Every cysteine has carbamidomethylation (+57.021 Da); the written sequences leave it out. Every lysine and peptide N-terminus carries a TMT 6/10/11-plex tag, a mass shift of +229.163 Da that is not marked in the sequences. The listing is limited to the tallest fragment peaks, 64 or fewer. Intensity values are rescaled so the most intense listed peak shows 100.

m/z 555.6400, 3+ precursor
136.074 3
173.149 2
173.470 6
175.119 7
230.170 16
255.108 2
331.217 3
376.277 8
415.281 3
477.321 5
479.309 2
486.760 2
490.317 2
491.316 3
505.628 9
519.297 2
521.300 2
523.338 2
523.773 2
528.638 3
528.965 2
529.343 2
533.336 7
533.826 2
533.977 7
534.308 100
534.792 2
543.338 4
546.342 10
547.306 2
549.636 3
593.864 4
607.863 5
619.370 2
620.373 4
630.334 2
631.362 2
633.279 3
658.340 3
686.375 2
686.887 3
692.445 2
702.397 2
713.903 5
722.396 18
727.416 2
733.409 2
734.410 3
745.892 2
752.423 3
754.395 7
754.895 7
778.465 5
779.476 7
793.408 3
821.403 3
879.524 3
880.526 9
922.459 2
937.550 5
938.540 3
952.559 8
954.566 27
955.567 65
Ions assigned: 175.119: y1 +R; 415.281: b3(2+) +IKE; 479.309: b4(2+) +Q; 543.338: b5(2+) +Q; 607.863: b6(2+) +E; 745.892: b8(2+) +M[+15.9949]E; 534.308: precursor-64(3+); 549.636: precursor-18(3+); 230.170: whole tag
Peptide call: IKEQQEM[+15.9949]ER (90%)
Chemical formula: C64[13C]8H123N17[15N]2O23S | Precursor mass error: +0.8 ppm | Explained intensity: 31% | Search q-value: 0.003 | From protein: Eukaryotic translation initiation factor 3 subunit A (CHLRE_13g564250v5, A0A2K3CZ51) | Protein positions: 679-687 | Organism: Chlamydomonas reinhardtii

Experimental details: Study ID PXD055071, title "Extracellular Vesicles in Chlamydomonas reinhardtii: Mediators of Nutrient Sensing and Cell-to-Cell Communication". Source organism: Chlamydomonas reinhardtii. Experimental condition: material: extracellular vesicles from culture medium. Cleaved with trypsin. The peptide ions were fragmented by HCD; the mass spectrometer was Orbitrap Fusion.